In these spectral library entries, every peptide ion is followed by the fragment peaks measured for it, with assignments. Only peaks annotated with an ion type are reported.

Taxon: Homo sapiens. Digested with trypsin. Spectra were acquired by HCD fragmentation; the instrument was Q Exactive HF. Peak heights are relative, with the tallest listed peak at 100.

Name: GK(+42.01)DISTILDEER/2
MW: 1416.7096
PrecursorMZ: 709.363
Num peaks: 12
211.107 14 b(2)-NH3+
228.134 59 b(2)+
304.160 14 y(2)+
343.161 100 b(3)+
433.203 21 y(3)+
548.229 19 y(4)+
661.314 34 y(5)+
774.394 22 y(6)+
875.442 27 y(7)+
962.477 85 y(8)+
1075.549 31 y(9)+
1190.589 60 y(10)+
Conf.: 0.95

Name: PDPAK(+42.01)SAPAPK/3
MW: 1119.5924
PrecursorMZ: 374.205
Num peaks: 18
206.631 13 y(4)++
213.087 19 b(2)+
226.154 18 y(2)-H2O+
244.165 100 y(2)+
276.146 6 b(5)++
310.137 5 b(3)+
310.656 21 b(6)-H2O++
315.201 11 y(3)+
319.658 8 b(6)++
339.201 12 internal-PAK(+42.01)
381.174 14 b(4)+
412.255 43 y(4)+
426.236 5 internal-PAK(+42.01)S
483.290 10 y(5)+
551.283 5 b(5)+
570.321 13 y(6)+
620.301 10 b(6)-H2O+
638.316 5 b(6)+
Conf.: 0.99

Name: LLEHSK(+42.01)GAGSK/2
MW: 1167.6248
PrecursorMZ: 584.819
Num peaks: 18
227.176 41 b(2)+
234.145 22 y(2)+
291.167 28 y(3)+
362.204 12 y(4)+
380.192 13 internal-LEH
398.211 23 y(8)-H2O++
407.213 96 y(8)++
419.225 44 y(5)+
462.728 54 y(9)-H2O++
471.735 37 y(9)++
519.269 13 y(10)-H2O++
528.279 69 y(10)++
589.332 37 y(6)+
658.351 17 y(7)-H2O+
676.362 100 y(7)+
813.421 77 y(8)+
924.455 29 y(9)-H2O+
942.470 65 y(9)+
Conf.: 0.99